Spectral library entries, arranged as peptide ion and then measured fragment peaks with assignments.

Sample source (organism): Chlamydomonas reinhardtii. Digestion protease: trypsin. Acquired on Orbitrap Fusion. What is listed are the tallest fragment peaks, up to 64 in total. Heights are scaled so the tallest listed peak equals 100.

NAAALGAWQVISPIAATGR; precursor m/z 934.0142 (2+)
186.09: 30 b2; 202.79: 29; 229.58: 30; 233.64: 30; 246.54: 33;
253.17: 36; 257.12: 46 b3; 266.44: 30; 270.02: 30; 314.36: 37;
327.31: 31; 328.16: 67 b4; 331.47: 30; 334.23: 31; 362.12: 36;
368.18: 33; 370.69: 33; 398.31: 35; 416.00: 32; 460.12: 32;
517.17: 32; 546.69: 34; 552.28: 37 b7-NH3; 558.26: 33; 598.97: 31;
601.35: 30; 616.99: 33; 625.27: 32; 670.02: 30; 685.40: 74 y7;
734.45: 30; 772.43: 71 y8; 784.01: 36; 786.52: 32; 804.38: 30;
842.53: 31; 885.52: 100 y9; 896.45: 34; 925.30: 33; 953.55: 32;
984.58: 51 y10; 1039.51: 36; 1107.00: 32; 1112.64: 93 y11; 1114.62: 33;
1125.66: 42; 1138.29: 32; 1200.50: 32; 1298.72: 57 y12; 1318.31: 32;
1354.21: 32; 1430.01: 33; 1495.35: 33; 1539.85: 38 y15; 1545.82: 34;
1555.26: 33; 1584.65: 30; 1607.63: 35; 1633.49: 32; 1709.54: 30;
1734.91: 32; 1765.93: 33; 1777.21: 34; 1871.97: 32
Assignment confidence: high

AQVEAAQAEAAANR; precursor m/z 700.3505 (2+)
150.78: 41; 150.79: 33; 152.06: 36; 173.49: 20; 183.08: 32 b2-NH3;
195.02: 20; 200.10: 83 b2; 243.03: 20; 255.94: 20; 279.36: 23;
299.17: 46 b3; 299.85: 22; 300.16: 35 internal-VEA; 320.33: 20; 338.32: 21;
360.20: 21 y3; 411.19: 23 b4-NH3; 428.21: 21 b4; 431.24: 23 y4; 457.25: 20;
495.19: 22; 502.27: 31 y5; 525.03: 26; 566.92: 24; 570.29: 26 b6;
598.03: 20; 624.94: 21; 631.32: 51 y6; 652.31: 23; 653.60: 21;
684.52: 20; 685.58: 22; 688.86: 21; 698.35: 22 b7; 702.35: 77 y7;
727.36: 22; 747.57: 26; 757.11: 20; 772.41: 22; 778.03: 20;
782.27: 20; 821.20: 20; 830.41: 76 y8; 843.52: 21; 864.62: 20;
884.56: 20; 894.16: 20; 901.32: 21; 901.45: 66 y9; 908.83: 22;
909.94: 21; 910.54: 22; 972.49: 100 y10; 1054.45: 23; 1074.47: 20;
1089.36: 20; 1101.53: 82 y11; 1131.30: 22; 1135.38: 26; 1200.59: 58 y12;
1352.56: 25; 1388.20: 23; 1397.54: 20; 1407.86: 22
Assignment confidence: high